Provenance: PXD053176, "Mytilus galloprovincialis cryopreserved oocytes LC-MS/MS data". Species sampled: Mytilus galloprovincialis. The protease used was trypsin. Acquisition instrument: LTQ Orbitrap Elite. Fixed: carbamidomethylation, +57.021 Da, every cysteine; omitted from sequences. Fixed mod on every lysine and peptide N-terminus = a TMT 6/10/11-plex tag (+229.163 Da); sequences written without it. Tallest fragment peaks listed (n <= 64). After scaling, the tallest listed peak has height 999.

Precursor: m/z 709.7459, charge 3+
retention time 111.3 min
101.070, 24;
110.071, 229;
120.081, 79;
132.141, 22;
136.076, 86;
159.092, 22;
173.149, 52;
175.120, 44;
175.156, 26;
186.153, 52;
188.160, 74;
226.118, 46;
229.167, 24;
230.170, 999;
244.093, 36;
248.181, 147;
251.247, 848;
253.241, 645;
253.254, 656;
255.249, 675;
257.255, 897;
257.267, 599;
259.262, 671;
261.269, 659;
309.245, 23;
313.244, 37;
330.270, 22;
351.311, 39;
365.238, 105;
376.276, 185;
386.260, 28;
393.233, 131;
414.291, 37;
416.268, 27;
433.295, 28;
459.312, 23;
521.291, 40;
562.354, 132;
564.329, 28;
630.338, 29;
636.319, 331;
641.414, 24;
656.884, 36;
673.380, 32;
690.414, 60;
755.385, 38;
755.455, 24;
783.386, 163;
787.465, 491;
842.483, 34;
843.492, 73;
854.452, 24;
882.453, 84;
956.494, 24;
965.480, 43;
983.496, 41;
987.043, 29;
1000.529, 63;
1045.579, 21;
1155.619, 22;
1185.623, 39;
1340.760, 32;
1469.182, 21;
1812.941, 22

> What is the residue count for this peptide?
11 residues long.

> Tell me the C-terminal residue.
Lysine (K).

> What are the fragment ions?
376.28 y1 +K, 562.35 y2 +W, 690.41 y3 +Q, 787.47 y4 +P, 393.23 b1 +Y, 521.29 b2 +Q, 636.32 b3 +D, 783.39 b4 +F, 882.45 b5 +V, 983.50 b6 +T, 1340.76 b7 +K, 673.38 y3-NH3, 365.24 a1, 101.07 imm(Q), 120.08 imm(F), 136.08 imm(Y), 159.09 imm(W), 230.17 intact tag

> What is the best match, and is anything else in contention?
YQDFVTKPQWK (secure, 99%)

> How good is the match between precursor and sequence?
We calculate m/z 709.7450, so the error is +1.2 ppm.

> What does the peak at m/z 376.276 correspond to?
m/z 376.276 is assigned as y1, that is, the last residue (K), charge 1+.